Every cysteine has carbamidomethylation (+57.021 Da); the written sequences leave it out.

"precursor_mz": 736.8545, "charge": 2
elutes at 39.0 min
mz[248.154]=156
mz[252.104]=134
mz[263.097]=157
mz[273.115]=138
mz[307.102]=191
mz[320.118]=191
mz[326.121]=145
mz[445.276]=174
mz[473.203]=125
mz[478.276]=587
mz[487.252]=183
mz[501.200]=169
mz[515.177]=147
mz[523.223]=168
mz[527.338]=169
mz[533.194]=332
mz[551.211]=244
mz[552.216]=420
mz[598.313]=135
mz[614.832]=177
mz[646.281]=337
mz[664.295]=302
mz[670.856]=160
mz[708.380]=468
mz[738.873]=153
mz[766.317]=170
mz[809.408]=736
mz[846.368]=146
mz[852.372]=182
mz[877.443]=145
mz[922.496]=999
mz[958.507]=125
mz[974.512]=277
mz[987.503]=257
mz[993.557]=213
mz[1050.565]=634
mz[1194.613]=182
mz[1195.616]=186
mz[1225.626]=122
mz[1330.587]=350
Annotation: y(4)+ = 478.276, y(6)+ = 708.380, y(7)+ = 809.408, y(8)+ = 922.496, y(10)+ = 1050.565, y(12)+ = 1194.613, b(6)+ = 551.211, b(7)+ = 664.295, b(6)-H2O+ = 533.194, b(7)-H2O+ = 646.281, y(12)+ isotope = 1195.616
Candidate sequences:
  N(+0.98)YSGGAITTEFGVR, probability 90%
Monoisotopic mass: 1471.6943 Da
Precursor mass error: +0.1 ppm
Explained intensity: 49%
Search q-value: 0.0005
Observed mass: 1471.694 Da

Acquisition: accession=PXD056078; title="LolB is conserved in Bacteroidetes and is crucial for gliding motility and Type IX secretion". Sample source (organism): Flavobacterium johnsoniae. The protease used was trypsin. Mass spectrometer: timsTOF Pro.